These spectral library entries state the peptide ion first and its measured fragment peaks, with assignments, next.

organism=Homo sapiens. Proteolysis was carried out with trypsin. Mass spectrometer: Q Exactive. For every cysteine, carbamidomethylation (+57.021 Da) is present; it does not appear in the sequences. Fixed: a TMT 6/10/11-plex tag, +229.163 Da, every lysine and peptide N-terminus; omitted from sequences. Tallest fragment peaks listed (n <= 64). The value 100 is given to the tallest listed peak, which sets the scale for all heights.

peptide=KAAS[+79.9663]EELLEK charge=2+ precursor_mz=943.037
    110.07 = 8.47
    138.05 = 14.19
    144.06 = 3.83
    157.13 = 2.38
    158.13 = 2.83
    158.14 = 5.67
    159.13 = 5.08
    168.06 = 3.17
    175.12 = 3.72
    175.16 = 4.37
    176.16 = 12.66
    188.16 = 12.35
    204.09 = 2.84
    230.17 = 100.00 (cleaved tag)
    248.18 = 9.90
    313.24 = 4.28
    376.27 = 30.07 (y(1))
    487.31 = 2.82 (y(2)-H2O)
    505.32 = 13.01 (y(2))
    559.43 = 9.12 (a(1))
    570.38 = 2.80
    578.31 = 2.76
    587.43 = 26.12 (b(1))
    614.25 = 2.46
    618.40 = 7.24 (y(3))
    630.47 = 3.64 (a(2))
    658.46 = 12.46 (b(2))
    701.51 = 2.99 (a(3))
    729.50 = 7.51 (b(3))
    731.48 = 6.03 (y(4))
    798.52 = 5.22 (b(4)-H3PO4)
    815.49 = 3.79
    860.53 = 3.27 (y(5))
    885.54 = 2.38
    894.05 = 6.77 (precursor-H3PO4²⁺)
    894.55 = 56.76
    903.55 = 27.25
    927.57 = 3.72 (b(5)-H3PO4)
    989.57 = 2.39 (y(6))
    1028.61 = 2.45
    1056.61 = 5.20 (b(6)-H3PO4)
    1057.61 = 6.59 (b(6)-H3PO4 13C)
    1058.60 = 3.19 (y(7)-H3PO4)
    1059.59 = 3.39
    1074.62 = 3.97
    1130.63 = 4.59
    1169.69 = 2.65 (b(7)-H3PO4)
    1170.69 = 4.82
    1188.71 = 3.62
    1200.66 = 3.55 (y(9)-H3PO4)
    1201.66 = 5.87
    1283.78 = 4.10
    1301.79 = 2.76
    1411.82 = 3.87 (b(9)-H3PO4)
    1412.82 = 4.55 (b(9)-H3PO4 13C)
    1429.84 = 2.85
    1430.82 = 6.06
    1473.83 = 2.76
    1558.92 = 3.47
    1612.94 = 3.99
    1629.97 = 17.68
    1630.96 = 21.98
    1647.98 = 5.20
    1648.97 = 6.65
Reliability: secure

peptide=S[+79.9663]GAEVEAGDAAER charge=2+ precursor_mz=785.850
    110.07 = 17.23
    112.05 = 6.93
    112.09 = 10.28 (imm R-NH3)
    115.09 = 14.52
    116.07 = 9.92
    117.07 = 6.00
    136.06 = 8.12
    136.08 = 11.56
    139.05 = 6.34
    153.07 = 6.04
    157.11 = 6.77 (y(1)-H2O)
    158.09 = 16.80 (y(1)-NH3)
    170.09 = 10.11
    175.12 = 79.96 (y(1))
    175.16 = 18.74
    176.16 = 36.18
    181.06 = 31.10
    185.06 = 7.50
    187.14 = 9.44
    188.16 = 20.55
    199.11 = 7.38
    201.09 = 8.27
    208.11 = 14.88
    227.07 = 15.34
    227.10 = 13.95
    230.17 = 100.00 (cleaved tag)
    244.09 = 7.31 (int. AGD)
    248.18 = 8.60
    262.15 = 18.25
    269.12 = 10.36
    272.17 = 24.37
    284.09 = 7.57
    287.13 = 10.63 (y(2)-NH3)
    299.19 = 17.09
    313.21 = 6.30
    317.20 = 9.53
    353.11 = 7.32
    361.18 = 6.84
    376.27 = 26.11
    381.14 = 9.77
    427.25 = 6.04 (b(3)-H3PO4)
    446.23 = 66.71 (y(4))
    463.31 = 32.66
    556.29 = 10.02 (b(4)-H3PO4)
    574.30 = 13.35
    578.33 = 12.37
    627.31 = 8.05
    654.27 = 15.75 (b(4))
    673.37 = 7.82
    689.32 = 17.12 (y(7))
    697.42 = 7.68
    736.86 = 15.16 (precursor-H3PO4²⁺)
    745.87 = 21.35
    802.41 = 13.00
    821.31 = 6.97
    917.43 = 7.59 (y(9))
    1027.49 = 10.25 (b(9)-H3PO4)
    1045.50 = 13.93
    1174.53 = 6.29 (y(12))
    1243.56 = 7.90
    1297.56 = 17.55
    1315.58 = 11.46
    1332.60 = 8.96
    1333.60 = 10.28
Reliability: secure

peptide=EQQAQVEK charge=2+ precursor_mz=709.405
    110.07 = 3.35
    112.09 = 5.26
    115.09 = 5.37
    116.07 = 3.73
    136.08 = 14.66
    157.10 = 2.76
    158.09 = 7.40
    171.08 = 3.19
    175.12 = 14.34
    175.16 = 5.14
    176.16 = 8.89
    183.11 = 2.68
    188.16 = 20.43
    200.10 = 2.77
    230.17 = 100.00 (cleaved tag)
    231.10 = 3.12
    240.10 = 4.17
    247.20 = 3.55
    248.18 = 3.42
    273.21 = 5.27
    286.15 = 3.31
    301.21 = 4.84
    303.14 = 3.46
    311.13 = 2.98
    328.16 = 2.83 (int. QQA)
    330.23 = 2.91
    331.22 = 13.43 (a(1))
    358.23 = 6.92
    359.21 = 27.30 (b(1))
    376.24 = 3.39
    376.27 = 22.27 (y(1))
    416.23 = 6.67
    459.28 = 9.16 (a(2))
    487.27 = 17.10 (b(2))
    487.31 = 2.50 (y(2)-H2O)
    504.30 = 5.08
    505.32 = 14.97 (y(2))
    519.25 = 3.07
    530.30 = 2.60 (y(7)²⁺)
    587.33 = 10.19 (a(3))
    588.32 = 3.09
    604.38 = 9.46 (y(3))
    615.33 = 19.71 (b(3))
    645.34 = 4.34
    645.38 = 3.32
    658.37 = 4.72 (a(4))
    686.36 = 13.71 (b(4))
    703.39 = 4.56
    714.43 = 2.69 (y(4)-H2O)
    715.42 = 2.78 (y(4)-NH3)
    732.44 = 5.41 (y(4))
    746.39 = 3.98
    786.43 = 7.01 (a(5))
    803.48 = 8.59 (y(5))
    814.42 = 23.52 (b(5))
    885.50 = 3.16 (a(6))
    913.49 = 7.11 (b(6))
    931.54 = 3.78 (y(6))
    1042.55 = 3.73
    1059.50 = 5.17
    1060.51 = 5.82
    1243.65 = 4.06
    1259.68 = 10.94
    1260.68 = 10.96
Reliability: secure

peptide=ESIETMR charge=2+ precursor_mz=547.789
    110.07 = 34.90
    112.09 = 13.72 (imm R-NH3)
    115.09 = 10.91
    116.07 = 14.28
    120.08 = 23.79
    136.08 = 6.28
    157.10 = 9.07
    157.11 = 5.33 (y(1)-H2O)
    158.09 = 37.92 (y(1)-NH3)
    173.13 = 15.14 (int. SI-CO)
    174.07 = 10.66
    175.12 = 100.00 (y(1))
    176.16 = 10.58
    185.09 = 4.82
    188.16 = 16.76
    195.08 = 4.52
    199.07 = 6.39
    201.12 = 8.07 (int. SI)
    205.10 = 13.23 (int. TM-CO)
    213.09 = 7.68
    230.17 = 68.74 (cleaved tag)
    233.10 = 6.17 (int. TM)
    273.21 = 5.74
    288.12 = 4.72
    289.13 = 15.84 (y(2)-NH3)
    301.21 = 13.17
    306.16 = 10.73 (y(2))
    331.22 = 18.11 (a(1))
    359.21 = 34.34 (b(1))
    363.18 = 6.47
    376.27 = 7.62
    390.18 = 6.97 (y(3)-NH3)
    402.25 = 7.73
    407.21 = 26.48 (y(3))
    418.25 = 10.20 (a(2))
    428.23 = 6.82 (b(2)-H2O)
    430.25 = 18.17
    446.24 = 57.22 (b(2))
    473.26 = 16.60
    531.29 = 5.47
    531.33 = 20.95 (a(3))
    536.25 = 6.54 (y(4))
    541.32 = 7.11 (b(3)-H2O)
    559.29 = 7.98
    559.33 = 41.21 (b(3))
    589.28 = 5.32
    590.29 = 5.72
    649.34 = 6.07 (y(5))
    660.37 = 15.04 (a(4))
    674.32 = 18.79
    675.32 = 20.87
    688.37 = 72.19 (b(4))
    706.37 = 6.02
    736.36 = 29.14 (y(6))
    737.36 = 5.94
    745.39 = 7.65
    761.42 = 11.29 (a(5))
    771.41 = 12.12 (b(5)-H2O)
    789.42 = 20.23 (b(5))
    865.41 = 8.97
    919.42 = 8.62
    920.42 = 10.22
    936.44 = 29.21
    937.44 = 51.54
Reliability: secure

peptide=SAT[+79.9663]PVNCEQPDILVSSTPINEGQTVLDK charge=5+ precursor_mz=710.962
    132.08 = 7.32
    133.04 = 5.72 (imm C(cam))
    136.08 = 7.37
    157.10 = 6.46
    167.08 = 7.32
    169.10 = 9.98
    169.13 = 13.94
    173.13 = 7.26 (int. TV-CO)
    176.16 = 8.55
    183.15 = 22.61 (int. PI-CO)
    185.09 = 10.69 (int. PD-CO)
    188.16 = 6.37
    199.07 = 5.55
    201.12 = 7.44 (int. TV)
    211.14 = 11.15 (int. PI)
    213.09 = 51.90 (int. PD)
    230.17 = 48.71 (cleaved tag)
    244.09 = 9.84 (int. NE)
    248.18 = 6.23
    258.11 = 6.09 (int. EQ)
    270.67 = 23.33
    275.08 = 12.77 (int. NC)
    284.67 = 6.73
    290.08 = 7.82 (int. CE)
    298.18 = 12.22
    317.20 = 6.95 (b(1))
    320.20 = 37.45
    325.19 = 13.59 (int. PIN)
    326.17 = 25.10 (int. PDI)
    369.19 = 7.87
    376.27 = 91.94 (y(1))
    388.24 = 12.96 (b(2))
    391.22 = 7.46
    404.12 = 7.95 (int. NCE)
    409.21 = 7.79
    418.14 = 6.43 (int. CEQ)
    439.25 = 9.28 (int. PDIL)
    454.23 = 10.69 (int. QPDI)
    471.27 = 100.00 (b(3)-H3PO4)
    491.30 = 57.86 (y(2))
    511.25 = 11.33 (int. PINEG)
    532.18 = 13.56 (int. NCEQ)
    562.35 = 9.92
    568.33 = 7.00 (b(4)-H3PO4)
    569.25 = 10.77 (b(3))
    604.38 = 80.22 (y(3))
    639.40 = 10.55
    649.38 = 14.79
    667.40 = 17.22 (b(5)-H3PO4)
    690.36 = 6.35
    699.39 = 5.36
    703.45 = 18.18 (y(4))
    736.42 = 17.92
    737.38 = 8.84 (a(5))
    744.26 = 5.52
    765.37 = 31.59 (b(5))
    781.44 = 11.12 (b(6)-H3PO4)
    804.50 = 17.92 (y(5))
    833.47 = 21.22
    879.42 = 16.69 (b(6))
    989.58 = 7.29 (y(7))
    1168.49 = 6.26 (b(8))
    1198.58 = 7.71 (b(9)-H3PO4)
    1296.55 = 9.82 (b(9))
Reliability: secure

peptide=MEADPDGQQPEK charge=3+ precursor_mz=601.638
    110.07 = 16.28
    112.09 = 2.73
    115.09 = 2.61
    116.07 = 2.79
    136.08 = 5.47
    158.09 = 4.57 (int. GQ-CO)
    175.12 = 21.18
    176.16 = 4.06
    181.10 = 3.64
    185.09 = 4.78 (int. DP-CO)
    186.09 = 6.49 (int. GQ)
    188.16 = 5.92
    199.11 = 4.70 (int. PE-CO)
    209.09 = 3.31 (int. PE-H2O)
    212.14 = 5.14
    213.09 = 17.77 (int. DP)
    227.10 = 3.77 (int. PE)
    230.17 = 42.33 (cleaved tag)
    240.10 = 5.43
    248.18 = 2.69
    255.14 = 6.95
    269.12 = 8.45
    270.11 = 5.00 (int. PDG)
    273.21 = 3.91
    287.13 = 4.32
    288.20 = 3.38
    301.69 = 5.34 (y(3)²⁺)
    309.19 = 3.39
    333.22 = 5.62 (a(1))
    342.13 = 2.67
    345.20 = 18.32
    352.20 = 12.13
    356.71 = 4.91 (y(4)-H2O²⁺)
    361.21 = 9.95 (b(1))
    369.22 = 24.67
    376.28 = 42.33 (y(1))
    380.16 = 4.54
    398.17 = 3.07 (int. PDGQ)
    416.27 = 6.44
    444.26 = 16.80
    462.26 = 5.31 (a(2))
    473.33 = 6.84
    487.31 = 8.17 (y(2)-H2O)
    490.25 = 22.51 (b(2))
    505.32 = 21.04 (y(2))
    533.30 = 4.24 (a(3))
    561.29 = 15.62 (b(3))
    578.32 = 2.80
    579.33 = 3.92
    595.32 = 3.66
    604.33 = 6.79
    607.33 = 20.04
    658.30 = 3.38 (b(4)-H2O)
    664.36 = 2.84
    675.31 = 3.96
    676.32 = 100.00 (b(4))
    713.40 = 6.32 (y(4)-NH3)
    805.43 = 5.65
    833.42 = 10.05
    857.45 = 6.92
    888.40 = 12.89 (b(6))
    945.42 = 4.50 (b(7))
    1043.51 = 2.76
    1044.52 = 8.58
Reliability: secure